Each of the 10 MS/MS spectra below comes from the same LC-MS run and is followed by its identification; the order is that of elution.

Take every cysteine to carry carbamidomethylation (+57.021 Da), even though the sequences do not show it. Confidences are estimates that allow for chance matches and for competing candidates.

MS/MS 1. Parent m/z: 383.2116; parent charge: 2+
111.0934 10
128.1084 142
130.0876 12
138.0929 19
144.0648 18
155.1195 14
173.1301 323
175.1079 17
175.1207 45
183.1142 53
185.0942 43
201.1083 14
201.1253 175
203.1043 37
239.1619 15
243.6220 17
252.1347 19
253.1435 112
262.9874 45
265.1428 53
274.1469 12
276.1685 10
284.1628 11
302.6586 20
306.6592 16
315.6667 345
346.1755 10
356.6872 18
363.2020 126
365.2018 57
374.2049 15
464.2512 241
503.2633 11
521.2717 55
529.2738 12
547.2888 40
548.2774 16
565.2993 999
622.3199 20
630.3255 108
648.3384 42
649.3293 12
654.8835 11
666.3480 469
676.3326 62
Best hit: VTTTSTR (99%)
Explained intensity: 68%
Peak assignments:
565.2993,y(5)
666.3480,y(6)
173.1301,a(2)
464.2512,y(4)
201.1253,b(2)
363.2020,y(3)
183.1142,b(2)-H2O
175.1207,y(1)
185.0942,int(TT-H2O)
648.3384,y(6)-H2O
547.2888,y(5)-H2O
203.1043,int(TT)
175.1079,int(TT-CO)
548.2774,y(5)-NH3
374.2049,parent-H2O 2+
274.1469,y(5)-H2O 2+
284.1628,b(3)-H2O
346.1755,y(3)-NH3
276.1685,y(2)

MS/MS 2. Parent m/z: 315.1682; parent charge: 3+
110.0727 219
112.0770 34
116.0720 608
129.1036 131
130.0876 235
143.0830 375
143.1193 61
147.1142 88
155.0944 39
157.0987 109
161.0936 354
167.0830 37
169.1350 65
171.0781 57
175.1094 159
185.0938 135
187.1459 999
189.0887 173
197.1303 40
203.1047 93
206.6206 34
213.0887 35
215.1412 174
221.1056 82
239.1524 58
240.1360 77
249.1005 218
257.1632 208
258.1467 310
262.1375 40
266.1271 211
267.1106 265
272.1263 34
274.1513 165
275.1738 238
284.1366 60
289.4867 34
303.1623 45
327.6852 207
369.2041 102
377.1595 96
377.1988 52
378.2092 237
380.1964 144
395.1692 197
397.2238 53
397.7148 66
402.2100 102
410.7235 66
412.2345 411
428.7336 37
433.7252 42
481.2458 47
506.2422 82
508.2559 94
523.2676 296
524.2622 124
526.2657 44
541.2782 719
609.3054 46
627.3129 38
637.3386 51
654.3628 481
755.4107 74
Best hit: STTLEHQK (99%)
Explained intensity: 74%
Peak assignments:
187.1459,int(TL-CO)
541.2782,y(4)
654.3628,y(5)
412.2345,y(3)
161.0936,a(2)
258.1467,y(2)-NH3
523.2676,y(4)-H2O
267.1106,int(EH)
275.1738,y(2)
378.2092,y(6) 2+
130.0876,y(1)-NH3
110.0727,H immonium
249.1005,int(EH-H2O)
266.1271,int(HQ)
257.1632,y(2)-H2O
327.6852,y(5) 2+
395.1692,int(EHQ)
215.1412,int(TL)
189.0887,b(2)
175.1094,int(TT-CO)
380.1964,int(LEH)
185.0938,int(TT-H2O)
129.1036,y(1)-H2O
369.2041,y(6)-H2O 2+
377.1595,int(EHQ-H2O)
508.2559,int(LEHQ)
203.1047,int(TT)
147.1142,y(1)
755.4107,y(6)
171.0781,b(2)-H2O
637.3386,y(5)-NH3
481.2458,int(TLEH)
197.1303,int(TL-H2O)
428.7336,y(7) 2+
206.6206,y(3) 2+
272.1263,b(3)-H2O

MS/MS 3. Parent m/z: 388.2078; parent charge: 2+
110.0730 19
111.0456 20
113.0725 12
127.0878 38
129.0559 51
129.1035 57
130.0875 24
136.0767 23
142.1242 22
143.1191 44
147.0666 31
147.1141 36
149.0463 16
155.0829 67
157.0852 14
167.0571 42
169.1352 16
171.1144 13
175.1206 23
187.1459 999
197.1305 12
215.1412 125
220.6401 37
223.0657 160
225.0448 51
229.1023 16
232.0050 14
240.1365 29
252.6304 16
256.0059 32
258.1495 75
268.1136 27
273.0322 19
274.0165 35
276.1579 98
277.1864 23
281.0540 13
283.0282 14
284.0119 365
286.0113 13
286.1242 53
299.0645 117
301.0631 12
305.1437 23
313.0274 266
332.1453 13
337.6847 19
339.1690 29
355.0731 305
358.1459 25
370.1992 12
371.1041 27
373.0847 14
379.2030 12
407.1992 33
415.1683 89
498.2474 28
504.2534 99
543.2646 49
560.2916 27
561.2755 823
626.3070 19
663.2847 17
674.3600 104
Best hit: TLGPMQ(+0.98)K (99%)
Explained intensity: 58%
Peak assignments:
187.1459,a(2)
561.2755,y(5)
215.1412,b(2)
674.3600,y(6)
504.2534,y(4)
276.1579,y(2)
415.1683,int(GPMQ(+0.98))
258.1495,y(2)-H2O
155.0829,int(GP)
129.1035,y(1)-H2O
286.1242,int(GPM)
143.1191,int(LG-CO)
127.0878,int(GP-CO)
147.1141,y(1)
407.1992,y(3)
358.1459,int(PMQ(+0.98))
130.0875,y(1)-NH3
337.6847,y(6) 2+
252.6304,y(4) 2+
229.1023,int(PM)
171.1144,int(LG)
379.2030,parent-H2O 2+
197.1305,b(2)-H2O

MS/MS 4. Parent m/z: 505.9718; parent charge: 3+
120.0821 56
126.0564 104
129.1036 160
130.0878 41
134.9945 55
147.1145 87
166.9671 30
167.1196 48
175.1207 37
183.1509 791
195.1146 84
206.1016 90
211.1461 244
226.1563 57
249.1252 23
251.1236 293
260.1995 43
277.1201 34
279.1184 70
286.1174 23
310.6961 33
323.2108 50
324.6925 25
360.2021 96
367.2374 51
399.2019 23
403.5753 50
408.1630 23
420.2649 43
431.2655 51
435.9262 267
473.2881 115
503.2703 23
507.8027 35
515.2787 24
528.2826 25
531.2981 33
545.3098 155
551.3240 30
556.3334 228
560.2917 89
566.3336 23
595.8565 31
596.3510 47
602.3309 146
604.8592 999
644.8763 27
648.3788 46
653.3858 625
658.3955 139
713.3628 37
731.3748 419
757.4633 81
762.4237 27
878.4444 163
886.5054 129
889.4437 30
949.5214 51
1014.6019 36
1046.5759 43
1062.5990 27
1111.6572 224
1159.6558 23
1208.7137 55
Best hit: PLPPPKEVINGNIK (99%)
Explained intensity: 68%
Peak assignments:
604.8592,y(11) 2+
183.1509,a(2)
653.3858,y(12) 2+
435.9262,y(12) 3+
211.1461,b(2)
556.3334,y(10) 2+
1111.6572,y(10)
129.1036,y(1)-H2O
545.3098,y(5)
658.3955,y(6)
886.5054,y(8)
147.1145,y(1)
195.1146,int(PP)
757.4633,y(7)
226.1563,int(PK)
1208.7137,y(11)
431.2655,y(4)
403.5753,y(11) 3+
323.2108,int(PPK)
167.1196,int(PP-CO)
596.3510,y(11)-NH3 2+
648.3788,int(PPPKEV)
260.1995,y(2)
420.2649,int(PPPK)
130.0878,y(1)-NH3
1014.6019,y(9)
507.8027,y(9) 2+
595.8565,y(11)-H2O 2+
551.3240,int(PPKEV)
644.8763,y(12)-NH3 2+
528.2826,y(5)-NH3
399.2019,int(INGN)
286.1174,int(NGN)

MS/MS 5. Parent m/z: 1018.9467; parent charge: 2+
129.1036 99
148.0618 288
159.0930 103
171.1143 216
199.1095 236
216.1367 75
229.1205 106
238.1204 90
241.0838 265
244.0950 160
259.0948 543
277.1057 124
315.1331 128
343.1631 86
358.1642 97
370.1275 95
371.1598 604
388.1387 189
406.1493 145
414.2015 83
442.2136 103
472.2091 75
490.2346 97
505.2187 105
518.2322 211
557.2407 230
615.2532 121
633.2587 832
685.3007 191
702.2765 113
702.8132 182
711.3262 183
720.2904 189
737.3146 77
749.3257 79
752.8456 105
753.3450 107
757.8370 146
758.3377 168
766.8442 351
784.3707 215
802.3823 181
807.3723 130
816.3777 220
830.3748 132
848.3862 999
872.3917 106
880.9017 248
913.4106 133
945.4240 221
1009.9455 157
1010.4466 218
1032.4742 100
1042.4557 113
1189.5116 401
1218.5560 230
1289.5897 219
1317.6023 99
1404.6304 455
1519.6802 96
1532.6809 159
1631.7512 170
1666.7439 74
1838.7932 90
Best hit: PTGDFDSKPSWADQVEEE (99%)
Explained intensity: 85%
Peak assignments:
848.3862,b(8)
633.2587,b(6)
371.1598,b(4)
259.0948,y(2)-H2O
1404.6304,b(13)
1189.5116,y(10)
766.8442,b(14) 2+
148.0618,y(1)
880.9017,b(16) 2+
199.1095,b(2)
557.2407,int(PSWAD)
1218.5560,b(11)
816.3777,b(15) 2+
1289.5897,b(12)
1010.4466,parent-H2O 2+ 13C
171.1143,a(2)
518.2322,b(5)
685.3007,int(PSWADQ)
720.2904,b(7)
388.1387,y(3)-H2O
702.8132,b(13) 2+
1631.7512,b(15)
758.3377,b(14)-NH3 2+
244.0950,int(DQ)
1532.6809,b(14)
1009.9455,parent-H2O 2+
757.8370,b(14)-H2O 2+
406.1493,y(3)
830.3748,b(8)-H2O
807.3723,b(15)-H2O 2+
315.1331,int(ADQ)
277.1057,y(2)
615.2532,b(6)-H2O
702.2765,b(7)-H2O
872.3917,b(16)-NH3 2+
229.1205,int(VE)
505.2187,y(4)
442.2136,int(PSWA)
159.0930,W immonium
1032.4742,b(10)
1317.6023,y(11)
490.2346,a(5)
358.1642,int(VEE)
1519.6802,y(13)
1838.7932,y(16)
238.1204,b(3)-H2O
343.1631,a(4)
414.2015,int(ADQV)
472.2091,int(DQVE)
216.1367,int(SK)
1666.7439,y(14)

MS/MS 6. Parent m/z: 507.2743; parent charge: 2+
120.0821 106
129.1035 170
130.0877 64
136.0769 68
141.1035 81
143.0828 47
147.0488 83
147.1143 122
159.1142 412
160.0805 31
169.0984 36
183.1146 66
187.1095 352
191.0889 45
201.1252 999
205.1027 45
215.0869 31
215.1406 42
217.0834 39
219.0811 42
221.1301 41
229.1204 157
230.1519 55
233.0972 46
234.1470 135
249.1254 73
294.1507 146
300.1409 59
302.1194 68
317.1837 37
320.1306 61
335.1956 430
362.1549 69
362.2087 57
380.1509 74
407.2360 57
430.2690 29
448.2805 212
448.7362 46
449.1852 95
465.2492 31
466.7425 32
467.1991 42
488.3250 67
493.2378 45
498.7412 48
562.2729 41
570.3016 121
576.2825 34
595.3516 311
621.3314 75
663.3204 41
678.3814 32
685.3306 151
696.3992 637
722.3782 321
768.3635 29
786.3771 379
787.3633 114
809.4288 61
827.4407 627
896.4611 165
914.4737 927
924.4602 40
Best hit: VSMTFITSK (99%)
Explained intensity: 60%
Peak assignments:
914.4737,y(8)
696.3992,y(6)
827.4407,y(7)
335.1956,y(3)
159.1142,a(2)
187.1095,b(2)
595.3516,y(5)
448.2805,y(4)
129.1035,y(1)-H2O
896.4611,y(8)-H2O
234.1470,y(2)
147.1143,y(1)
120.0821,F immonium
249.1254,int(TF)
302.1194,int(SMT-H2O)
130.0877,y(1)-NH3
809.4288,y(7)-H2O
320.1306,int(SMT)
300.1409,b(3)-H2O
362.2087,int(TFI)
448.7362,y(8)-H2O 2+
233.0972,int(MT)
205.1027,int(MT-CO)
467.1991,int(SMTF)
215.1406,int(IT)
219.0811,int(SM)
221.1301,int(TF-CO)
317.1837,y(3)-H2O
169.0984,b(2)-H2O
215.0869,int(MT-H2O)
430.2690,y(4)-H2O

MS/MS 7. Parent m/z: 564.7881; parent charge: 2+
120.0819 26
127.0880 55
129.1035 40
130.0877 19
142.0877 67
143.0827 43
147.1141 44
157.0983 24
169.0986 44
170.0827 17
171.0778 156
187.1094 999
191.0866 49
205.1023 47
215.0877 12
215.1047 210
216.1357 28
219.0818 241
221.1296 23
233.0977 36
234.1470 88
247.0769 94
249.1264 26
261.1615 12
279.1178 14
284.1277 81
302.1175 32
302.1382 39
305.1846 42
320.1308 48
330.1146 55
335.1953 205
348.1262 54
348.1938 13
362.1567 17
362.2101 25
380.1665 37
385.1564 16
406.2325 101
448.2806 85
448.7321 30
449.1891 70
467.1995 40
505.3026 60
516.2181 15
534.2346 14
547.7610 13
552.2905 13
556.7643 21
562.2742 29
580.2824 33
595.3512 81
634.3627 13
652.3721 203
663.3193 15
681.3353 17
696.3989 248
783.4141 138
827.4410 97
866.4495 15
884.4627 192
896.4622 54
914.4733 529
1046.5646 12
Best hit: DVSMTFITSK (99%)
Explained intensity: 68%
Peak assignments:
187.1094,a(2)
914.4733,y(8)
696.3989,y(6)
219.0818,int(SM)
215.1047,b(2)
335.1953,y(3)
827.4410,y(7)
234.1470,y(2)
448.2806,y(4)
284.1277,b(3)-H2O
595.3512,y(5)
896.4622,y(8)-H2O
191.0866,int(SM-CO)
320.1308,int(SMT)
205.1023,int(MT-CO)
147.1141,y(1)
129.1035,y(1)-H2O
467.1995,int(SMTF)
302.1382,b(3)
380.1665,int(MTF)
233.0977,int(MT)
302.1175,int(SMT-H2O)
448.7321,y(8)-H2O 2+
216.1357,y(2)-H2O
120.0819,F immonium
249.1264,int(TF)
362.2101,int(TFI)
221.1296,int(TF-CO)
130.0877,y(1)-NH3
362.1567,int(MTF-H2O)
516.2181,b(5)-H2O
215.0877,int(MT-H2O)
261.1615,int(FI)

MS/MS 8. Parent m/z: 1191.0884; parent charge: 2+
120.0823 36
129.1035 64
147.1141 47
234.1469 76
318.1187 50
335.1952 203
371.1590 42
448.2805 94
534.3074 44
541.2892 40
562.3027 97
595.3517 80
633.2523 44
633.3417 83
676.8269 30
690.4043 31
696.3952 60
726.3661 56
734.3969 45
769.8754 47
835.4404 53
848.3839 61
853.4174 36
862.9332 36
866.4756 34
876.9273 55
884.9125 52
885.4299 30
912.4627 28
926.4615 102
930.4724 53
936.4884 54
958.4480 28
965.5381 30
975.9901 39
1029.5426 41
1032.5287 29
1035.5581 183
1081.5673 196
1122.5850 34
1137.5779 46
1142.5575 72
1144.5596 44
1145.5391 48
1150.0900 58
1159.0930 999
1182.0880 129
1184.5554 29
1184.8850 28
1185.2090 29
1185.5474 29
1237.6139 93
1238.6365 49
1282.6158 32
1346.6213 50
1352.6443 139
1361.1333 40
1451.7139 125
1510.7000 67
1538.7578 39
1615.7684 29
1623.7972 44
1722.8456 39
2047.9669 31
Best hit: PPGPNVATTTVSDDVSM(+15.99)TFITSK (99%)
Explained intensity: 66%
Peak assignments:
1159.0930,parent-CH4SO 2+
335.1952,y(3)
1035.5581,b(11)
1352.6443,b(14)
1182.0880,parent-H2O 2+
1451.7139,b(15)
562.3027,b(6)
448.2805,y(4)
1237.6139,b(13)
633.3417,b(7)
595.3517,y(5)
234.1469,y(2)
1142.5575,y(22) 2+
129.1035,y(1)-H2O
696.3952,y(6)
936.4884,b(10)
835.4404,b(9)
930.4724,y(8)
1346.6213,y(12)
147.1141,y(1)
734.3969,b(8)
534.3074,a(6)
1144.5596,y(10)
1029.5426,y(9)
1538.7578,b(16)
120.0823,F immonium
866.4756,y(8)-CH4SO
1122.5850,b(12)
965.5381,y(9)-CH4SO
912.4627,y(8)-H2O

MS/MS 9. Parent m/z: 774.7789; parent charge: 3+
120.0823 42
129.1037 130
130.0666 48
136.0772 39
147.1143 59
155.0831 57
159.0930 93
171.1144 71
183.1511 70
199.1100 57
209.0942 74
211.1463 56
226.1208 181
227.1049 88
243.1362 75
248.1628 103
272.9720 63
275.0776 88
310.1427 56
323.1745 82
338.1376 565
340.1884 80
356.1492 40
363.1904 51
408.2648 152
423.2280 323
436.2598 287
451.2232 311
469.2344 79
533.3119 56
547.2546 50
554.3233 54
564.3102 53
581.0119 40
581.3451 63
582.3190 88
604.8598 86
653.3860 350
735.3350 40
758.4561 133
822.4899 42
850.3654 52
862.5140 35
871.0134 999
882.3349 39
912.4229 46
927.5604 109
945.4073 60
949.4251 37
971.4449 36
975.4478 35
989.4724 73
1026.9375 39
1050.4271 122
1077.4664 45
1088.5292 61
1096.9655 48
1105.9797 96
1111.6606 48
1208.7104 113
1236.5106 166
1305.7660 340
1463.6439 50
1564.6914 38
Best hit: EPELLPGAPLPPPKEVINGNIK (90%)
Explained intensity: 66%
Peak assignments:
871.0134,y(17) 2+
338.1376,b(3)-H2O
653.3860,y(12) 2+
1305.7660,y(12)
451.2232,b(4)-H2O
436.2598,int(PGAPL)
226.1208,int(PGA)
758.4561,y(14) 2+
129.1037,y(1)-H2O
1208.7104,y(11)
927.5604,y(18) 2+
227.1049,b(2)
582.3190,b(5)
604.8598,y(11) 2+
323.1745,int(PGAP)
340.1884,int(PEL)
469.2344,b(4)
243.1362,int(EL)
209.0942,b(2)-H2O
183.1511,int(LP-CO)
147.1143,y(1)
155.0831,int(PG)
199.1100,a(2)
211.1463,int(LP)
533.3119,int(PGAPLP)
554.3233,a(5)
564.3102,b(5)-H2O
1111.6606,y(10)
822.4899,y(16) 2+
356.1492,b(3)

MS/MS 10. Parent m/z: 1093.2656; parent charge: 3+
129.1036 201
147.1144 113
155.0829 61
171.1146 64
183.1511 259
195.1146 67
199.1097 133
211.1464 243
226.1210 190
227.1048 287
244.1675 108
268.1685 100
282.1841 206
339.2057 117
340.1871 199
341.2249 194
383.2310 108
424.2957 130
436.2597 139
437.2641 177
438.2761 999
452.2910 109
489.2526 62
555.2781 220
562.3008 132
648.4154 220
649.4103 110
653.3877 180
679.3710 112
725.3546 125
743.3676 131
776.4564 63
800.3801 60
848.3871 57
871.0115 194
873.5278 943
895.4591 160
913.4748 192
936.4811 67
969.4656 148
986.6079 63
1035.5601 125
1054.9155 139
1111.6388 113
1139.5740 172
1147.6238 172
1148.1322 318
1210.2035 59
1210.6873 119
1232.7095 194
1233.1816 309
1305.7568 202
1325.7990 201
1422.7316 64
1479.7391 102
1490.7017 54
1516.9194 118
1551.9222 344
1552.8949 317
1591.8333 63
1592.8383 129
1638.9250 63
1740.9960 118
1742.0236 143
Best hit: (+43.01)-VTSELLKGIPLATGDTSPEPELLPGAPLPPPK (90%)
Explained intensity: 48%
Peak assignments:
438.2761,y(4)
873.5278,y(9)
1148.1322,y(23) 2+ 13C
555.2781,b(5)-H2O
648.4154,y(6)
282.1841,int(PLA)
1325.7990,y(13)
129.1036,y(1)-H2O
340.1871,int(PEL)
341.2249,y(3)
226.1210,b(2)-H2O
437.2641,y(9) 2+
1147.6238,y(23) 2+
436.2597,int(PGAPL)
339.2057,int(LPGA)
147.1144,y(1)
679.3710,int(PEPELL)
244.1675,y(2)
383.2310,int(PLAT)
268.1685,int(GIP)
171.1146,y(3) 2+
776.4564,y(15) 2+
986.6079,y(10)
1638.9250,y(16)

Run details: organism=Homo sapiens. Peptide fragmentation: HCD.